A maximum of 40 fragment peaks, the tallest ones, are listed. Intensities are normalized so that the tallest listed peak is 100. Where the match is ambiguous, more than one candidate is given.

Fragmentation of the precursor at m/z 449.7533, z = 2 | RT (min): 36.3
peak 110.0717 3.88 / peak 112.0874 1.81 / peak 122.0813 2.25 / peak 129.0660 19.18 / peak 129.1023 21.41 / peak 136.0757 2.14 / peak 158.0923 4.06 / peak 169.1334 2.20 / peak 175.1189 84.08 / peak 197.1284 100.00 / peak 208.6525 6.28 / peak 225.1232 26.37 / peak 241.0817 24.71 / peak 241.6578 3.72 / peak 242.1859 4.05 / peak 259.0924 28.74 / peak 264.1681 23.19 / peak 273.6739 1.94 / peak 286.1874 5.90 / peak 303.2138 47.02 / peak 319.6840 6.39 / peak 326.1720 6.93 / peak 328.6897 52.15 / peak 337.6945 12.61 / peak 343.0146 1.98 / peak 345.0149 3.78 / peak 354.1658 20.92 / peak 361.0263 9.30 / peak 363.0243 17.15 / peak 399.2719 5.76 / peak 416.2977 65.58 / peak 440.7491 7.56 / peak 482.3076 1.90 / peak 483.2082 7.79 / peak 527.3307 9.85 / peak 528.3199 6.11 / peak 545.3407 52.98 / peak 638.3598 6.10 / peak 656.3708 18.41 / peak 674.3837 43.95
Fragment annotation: 175.1189 (y1 +R), 303.2138 (y2 +K), 416.2977 (y3 +L), 545.3407 (y4 +E), 674.3837 (y5 +E), 337.6945 (y5++), 225.1232 (b2 +[Gln->pyro-Glu]-QI), 354.1658 (b3 +E), 483.2082 (b4 +E), 158.0923 (y1-NH3), 286.1874 (y2-NH3), 399.2719 (y3-NH3), 527.3307 (y4-H2O), 264.1681 (y4-H2O++), 656.3708 (y5-H2O), 328.6897 (y5-H2O++), 197.1284 (a2), 326.1720 (a3), 440.7491 (p-H2O++), 241.0817 (int EE-H2O), 242.1859 (int LK), 259.0924 (int EE), 112.0874 (immonium R-NH3)
Match: [Gln->pyro-Glu]-QIEELKR [45%]; or [Gln->pyro-Glu]-QLEEIKR [45%]; or [Gln->pyro-Glu]-QLEELKR [10%]

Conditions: Sample from Homo sapiens. Fragmentation technique: HCD.